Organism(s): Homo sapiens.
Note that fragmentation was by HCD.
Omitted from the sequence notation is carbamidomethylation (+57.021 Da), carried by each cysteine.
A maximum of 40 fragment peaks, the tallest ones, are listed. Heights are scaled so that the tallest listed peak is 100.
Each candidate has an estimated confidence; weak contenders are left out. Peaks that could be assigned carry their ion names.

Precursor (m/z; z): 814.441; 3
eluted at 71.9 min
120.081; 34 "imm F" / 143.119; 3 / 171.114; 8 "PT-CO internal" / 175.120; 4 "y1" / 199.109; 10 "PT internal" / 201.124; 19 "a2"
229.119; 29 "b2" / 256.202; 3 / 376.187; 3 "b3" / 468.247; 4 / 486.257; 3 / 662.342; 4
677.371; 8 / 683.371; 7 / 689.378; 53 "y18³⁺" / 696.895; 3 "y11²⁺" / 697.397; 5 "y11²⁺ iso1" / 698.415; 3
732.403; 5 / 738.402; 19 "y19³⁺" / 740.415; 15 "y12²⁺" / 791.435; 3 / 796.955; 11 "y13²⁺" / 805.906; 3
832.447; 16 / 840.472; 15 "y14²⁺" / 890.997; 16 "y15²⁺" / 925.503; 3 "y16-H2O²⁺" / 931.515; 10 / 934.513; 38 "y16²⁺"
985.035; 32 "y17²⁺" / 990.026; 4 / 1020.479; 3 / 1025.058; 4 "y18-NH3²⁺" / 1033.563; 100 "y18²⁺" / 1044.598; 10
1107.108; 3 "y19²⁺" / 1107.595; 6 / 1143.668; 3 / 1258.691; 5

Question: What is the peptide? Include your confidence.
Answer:
1. DLFPTSTSLSPFYLRPPSFLR: 99%